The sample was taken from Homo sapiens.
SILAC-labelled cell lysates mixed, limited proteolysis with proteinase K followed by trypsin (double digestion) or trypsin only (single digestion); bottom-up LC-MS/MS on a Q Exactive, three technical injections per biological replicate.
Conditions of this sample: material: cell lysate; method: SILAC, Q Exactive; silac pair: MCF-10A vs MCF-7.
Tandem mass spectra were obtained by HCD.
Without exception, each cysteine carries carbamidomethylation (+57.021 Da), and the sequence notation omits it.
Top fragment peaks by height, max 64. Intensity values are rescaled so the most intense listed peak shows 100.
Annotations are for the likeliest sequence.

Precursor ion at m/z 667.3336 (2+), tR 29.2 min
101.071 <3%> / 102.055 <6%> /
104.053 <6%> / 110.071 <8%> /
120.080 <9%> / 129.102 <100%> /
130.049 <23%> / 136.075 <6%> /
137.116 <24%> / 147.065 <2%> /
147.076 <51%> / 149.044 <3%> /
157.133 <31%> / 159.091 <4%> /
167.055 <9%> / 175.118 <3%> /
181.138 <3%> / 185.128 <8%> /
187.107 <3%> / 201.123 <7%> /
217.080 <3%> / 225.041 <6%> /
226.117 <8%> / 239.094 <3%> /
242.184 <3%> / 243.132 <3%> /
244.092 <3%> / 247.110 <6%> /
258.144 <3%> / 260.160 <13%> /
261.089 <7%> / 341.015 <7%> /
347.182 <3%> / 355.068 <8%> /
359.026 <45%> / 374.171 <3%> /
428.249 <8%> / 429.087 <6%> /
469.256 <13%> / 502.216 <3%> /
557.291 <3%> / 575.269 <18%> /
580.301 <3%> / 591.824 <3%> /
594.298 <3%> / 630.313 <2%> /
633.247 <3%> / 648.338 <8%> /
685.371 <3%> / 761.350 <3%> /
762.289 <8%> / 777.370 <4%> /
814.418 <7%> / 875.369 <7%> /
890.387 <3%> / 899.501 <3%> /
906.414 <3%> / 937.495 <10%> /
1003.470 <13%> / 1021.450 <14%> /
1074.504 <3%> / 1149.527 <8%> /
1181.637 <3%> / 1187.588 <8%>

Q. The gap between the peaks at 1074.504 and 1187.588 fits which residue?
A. Gap 113.084: leucine or isoleucine (L/I), residue mass 113.084.

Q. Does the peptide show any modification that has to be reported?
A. No.

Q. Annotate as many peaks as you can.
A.
147.08	y1
260.16	y2
648.34	y5
777.37	y6
906.41	y7
1021.45	y8
1149.53	y9
575.27	y9^2+
185.13	b2
428.25	b4
557.29	b5
814.42	b7
1074.50	b9
1187.59	b10
594.30	b10^2+
130.05	y1-NH3
243.13	y2-NH3
630.31	y5-H2O
502.22	y8-H2O^2+
157.13	a2
374.17	int(MEL)
101.07	immonium Q
102.06	immonium E
104.05	immonium M

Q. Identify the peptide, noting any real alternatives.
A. ALKDEEKMELQ
Match confidence: 99%

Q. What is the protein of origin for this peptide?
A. Tropomyosin alpha-3 chain (TPM3, P06753), residues 135 to 145.